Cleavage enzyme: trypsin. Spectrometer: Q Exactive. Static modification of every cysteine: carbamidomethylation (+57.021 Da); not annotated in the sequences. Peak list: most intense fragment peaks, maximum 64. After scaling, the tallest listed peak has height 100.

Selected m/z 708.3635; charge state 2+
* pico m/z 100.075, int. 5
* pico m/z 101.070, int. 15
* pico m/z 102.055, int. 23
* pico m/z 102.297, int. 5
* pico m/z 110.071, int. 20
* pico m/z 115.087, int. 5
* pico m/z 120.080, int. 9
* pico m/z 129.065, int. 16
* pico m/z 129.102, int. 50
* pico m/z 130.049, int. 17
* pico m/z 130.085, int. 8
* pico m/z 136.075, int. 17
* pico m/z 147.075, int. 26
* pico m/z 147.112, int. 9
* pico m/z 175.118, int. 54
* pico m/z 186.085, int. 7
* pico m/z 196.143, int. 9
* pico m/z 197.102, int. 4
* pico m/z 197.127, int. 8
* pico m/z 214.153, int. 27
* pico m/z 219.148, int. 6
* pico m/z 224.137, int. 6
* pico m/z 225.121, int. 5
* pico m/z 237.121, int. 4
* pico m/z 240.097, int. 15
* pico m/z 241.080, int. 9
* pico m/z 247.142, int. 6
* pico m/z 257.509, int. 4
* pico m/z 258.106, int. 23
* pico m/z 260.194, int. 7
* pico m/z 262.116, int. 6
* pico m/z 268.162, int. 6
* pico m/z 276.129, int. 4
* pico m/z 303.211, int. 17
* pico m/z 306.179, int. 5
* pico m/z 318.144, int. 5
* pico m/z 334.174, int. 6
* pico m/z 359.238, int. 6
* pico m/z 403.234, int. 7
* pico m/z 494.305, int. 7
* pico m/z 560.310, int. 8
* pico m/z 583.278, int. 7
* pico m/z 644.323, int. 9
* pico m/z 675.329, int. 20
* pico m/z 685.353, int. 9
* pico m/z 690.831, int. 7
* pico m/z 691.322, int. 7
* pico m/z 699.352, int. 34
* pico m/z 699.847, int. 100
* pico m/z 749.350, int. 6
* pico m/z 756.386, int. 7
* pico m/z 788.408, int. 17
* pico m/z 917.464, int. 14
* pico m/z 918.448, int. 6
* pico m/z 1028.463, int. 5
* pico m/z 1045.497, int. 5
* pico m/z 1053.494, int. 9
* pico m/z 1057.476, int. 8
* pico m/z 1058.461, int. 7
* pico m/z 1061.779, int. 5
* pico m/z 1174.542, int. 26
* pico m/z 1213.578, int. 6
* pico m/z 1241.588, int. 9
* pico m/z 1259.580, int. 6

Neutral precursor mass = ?
1414.712 Da, obtained as 2 × (m/z − 1.00728).

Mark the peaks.
101.070 [a(1)], 102.055 [Imm-E], 175.118 [y(1)], 214.153 [a(2)], 224.137 [b(2)-H2O], 225.121 [b(2)-NH3], 303.211 [y(2)], 560.310 [y(4)], 644.323 [y(10)++], 675.329 [y(5)], 699.352 [parent-H2O++], 699.847 [parent-NH3++], 788.408 [y(6)], 917.464 [y(7)], 1174.542 [y(9)], 1241.588 [b(10)]

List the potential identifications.
QIEQELDQEKR
Confidence: high, 99%

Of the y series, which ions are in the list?
y1, y2, y4, y5, y6, y7, y9 and y10.

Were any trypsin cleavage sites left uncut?
Uncut after K10; total 1.

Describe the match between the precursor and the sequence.
+5.1 ppm, based on a calculated m/z of 708.3599.